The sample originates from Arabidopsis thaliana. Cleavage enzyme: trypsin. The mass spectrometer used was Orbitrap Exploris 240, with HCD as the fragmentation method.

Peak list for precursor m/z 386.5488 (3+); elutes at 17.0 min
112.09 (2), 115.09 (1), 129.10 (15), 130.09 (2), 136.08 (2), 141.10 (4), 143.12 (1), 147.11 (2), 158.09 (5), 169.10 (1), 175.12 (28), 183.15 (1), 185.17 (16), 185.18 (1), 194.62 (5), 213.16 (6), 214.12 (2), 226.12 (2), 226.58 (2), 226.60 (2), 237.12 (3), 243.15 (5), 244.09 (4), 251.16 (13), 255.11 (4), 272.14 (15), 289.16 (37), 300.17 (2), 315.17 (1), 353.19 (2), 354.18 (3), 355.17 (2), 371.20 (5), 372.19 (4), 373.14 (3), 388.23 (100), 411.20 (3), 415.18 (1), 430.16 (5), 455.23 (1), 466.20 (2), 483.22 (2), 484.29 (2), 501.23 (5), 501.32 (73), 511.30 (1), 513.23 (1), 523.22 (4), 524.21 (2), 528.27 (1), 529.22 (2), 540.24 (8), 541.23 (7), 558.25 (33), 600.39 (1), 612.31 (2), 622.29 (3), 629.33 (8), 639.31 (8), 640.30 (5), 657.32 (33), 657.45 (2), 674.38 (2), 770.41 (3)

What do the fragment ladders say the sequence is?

Precursor m/z 386.5488, charge 3+, neutral mass 1156.625 Da.

Reading the y ions from the C-terminus, with water plus a proton (19.018) as the start:
y1 175.12: +156.10 = R
y2 289.16: +114.04 = N
y3 388.23: +99.07 = V
y4 501.32: +113.09 = L/I
y5 600.39: +99.07 = V
Difference between MH+ and the last y ion: 557.24 = unidentified residues

Series: b; read from: N-terminus; start: a proton (1.007):
b2 243.15: +242.14 = a gap that may be E + L/I, or K + N (this step gives no order)
b3 372.19: +129.04 = E
b4 501.23: +129.04 = E
b5 558.25: +57.02 = G
b6 657.32: +99.07 = V
b7 770.41: +113.09 = L/I
Taking water and the last b ion from MH+ leaves 369.21 = unidentified residues

The steps fix (242.14 Da)EEGVLVNR, where a mass stands for residues that they leave open. Read L as L or I.

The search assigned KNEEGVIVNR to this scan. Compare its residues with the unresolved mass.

KN accounts for the 242.14 gap (calc. 242.138).
Total: 1156.620 Da calculated, 1156.625 Da from the precursor.

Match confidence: very high, 99%
Ion assignments:
- y1, 175.12
- y2, 289.16
- y3, 388.23
- y3^2+, 194.62
- y4, 501.32
- y4^2+, 251.16
- y5, 600.39
- b2, 243.15
- b3, 372.19
- b4, 501.23
- b5, 558.25
- b6, 657.32
- b7, 770.41
- y1-NH3, 158.09
- y2-NH3, 272.14
- y3-NH3, 371.20
- y4-NH3, 484.29
- b2-NH3, 226.12
- b3-H2O, 354.18
- b3-NH3, 355.17
- b4-H2O, 483.22
- b5-H2O, 540.24
- b5-NH3, 541.23
- b6-H2O, 639.31
- b6-NH3, 640.30
- a6, 629.33
- int. VI-CO, 185.17
- int. VI, 213.16
- int. VN, 214.12
- int. NE, 244.09
- int. NEE, 373.14
- int. EEGV, 415.18
- int. NEEG, 430.16
- Imm-R-NH3, 112.09